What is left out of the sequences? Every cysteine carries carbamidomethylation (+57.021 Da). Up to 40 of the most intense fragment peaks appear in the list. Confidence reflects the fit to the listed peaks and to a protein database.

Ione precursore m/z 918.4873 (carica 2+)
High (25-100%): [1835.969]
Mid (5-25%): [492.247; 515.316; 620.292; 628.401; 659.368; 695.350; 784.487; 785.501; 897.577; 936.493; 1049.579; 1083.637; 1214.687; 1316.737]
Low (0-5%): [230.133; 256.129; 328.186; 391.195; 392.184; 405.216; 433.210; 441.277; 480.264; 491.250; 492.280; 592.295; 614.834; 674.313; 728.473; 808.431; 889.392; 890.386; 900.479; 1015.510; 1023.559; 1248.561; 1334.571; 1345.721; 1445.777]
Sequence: DKFEPGILQLSQWFK - 99%
Mods: none | Formula: C88H130N20O23 | Share of listed intensity explained: 57% | Bond coverage: 9 of 14 | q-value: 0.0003 | From protein: Prostaglandin reductase 2 (Ptgr2, Q8VDQ1) | Protein positions: 294-308 | Neutral mass: 1834.960 Da | Residues whose order the peaks leave open: D1-F3, P5-G6, W13-K15
Interpreted peaks:
ion	m/z
prec	1835.97
y11	1316.74
y8	1049.58
y7	936.49
y5	695.35
b3	391.20
y6	808.43
b8	900.48
y3	480.26
b6	674.31
y12	1445.78
KFE internal	405.22
b11++	614.83

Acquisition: Biological source: Mus musculus. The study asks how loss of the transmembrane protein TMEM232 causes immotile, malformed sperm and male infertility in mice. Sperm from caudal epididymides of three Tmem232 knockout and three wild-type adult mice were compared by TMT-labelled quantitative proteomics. Experimental condition: material: sperm from caudal epididymis; time: 8 weeks old; multiplexed genotypes: Tmem232 knockout and wild type. Enzymatic digestion was performed using trypsin. These spectra were measured on timsTOF Pro. Fragments with a clear isotope pattern were recalculated as singly charged ions.